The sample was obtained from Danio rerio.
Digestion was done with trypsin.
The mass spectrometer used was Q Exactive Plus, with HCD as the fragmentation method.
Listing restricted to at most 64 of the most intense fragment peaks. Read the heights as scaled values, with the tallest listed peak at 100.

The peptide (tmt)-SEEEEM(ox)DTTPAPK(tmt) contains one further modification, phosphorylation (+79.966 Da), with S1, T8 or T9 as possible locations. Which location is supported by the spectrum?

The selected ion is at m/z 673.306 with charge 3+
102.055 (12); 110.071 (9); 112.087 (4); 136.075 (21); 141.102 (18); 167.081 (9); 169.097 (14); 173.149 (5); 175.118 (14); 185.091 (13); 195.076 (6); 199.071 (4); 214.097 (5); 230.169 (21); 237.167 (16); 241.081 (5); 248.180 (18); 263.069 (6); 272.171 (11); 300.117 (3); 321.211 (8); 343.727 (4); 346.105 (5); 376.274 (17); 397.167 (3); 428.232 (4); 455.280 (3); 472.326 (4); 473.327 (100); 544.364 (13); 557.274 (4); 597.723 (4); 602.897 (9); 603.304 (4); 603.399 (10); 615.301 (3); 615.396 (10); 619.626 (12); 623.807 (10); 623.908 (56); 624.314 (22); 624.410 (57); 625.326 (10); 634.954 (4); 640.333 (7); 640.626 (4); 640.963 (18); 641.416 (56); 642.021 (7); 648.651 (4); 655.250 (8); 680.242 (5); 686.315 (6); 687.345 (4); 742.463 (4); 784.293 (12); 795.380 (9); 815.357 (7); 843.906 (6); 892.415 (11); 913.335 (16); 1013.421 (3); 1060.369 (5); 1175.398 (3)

The site of modification is S1; the peptide is (tmt)-S(ph)EEEEM(ox)DTTPAPK(tmt). Evidence: b3 at 655.250, b4 at 784.293 and b5 at 913.335. Fits S1. Does not fit T8. On the basis of b3 at 655.250, b4 at 784.293 and b5 at 913.335, the site that fits is S1, not T9.

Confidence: confident, 99%
Assigned peaks:
102.06 → imm E
230.17 → intact tag
237.17 → y2++
321.21 → y4++
376.27 → y1
397.17 → b1
428.23 → b2-H3PO4
473.33 → y2
544.36 → y3
557.27 → b3-H3PO4
641.42 → y4
655.25 → b3
686.32 → b4-H3PO4
742.46 → y5
784.29 → b4
815.36 → b5-H3PO4
913.34 → b5
1060.37 → b6
1175.40 → b7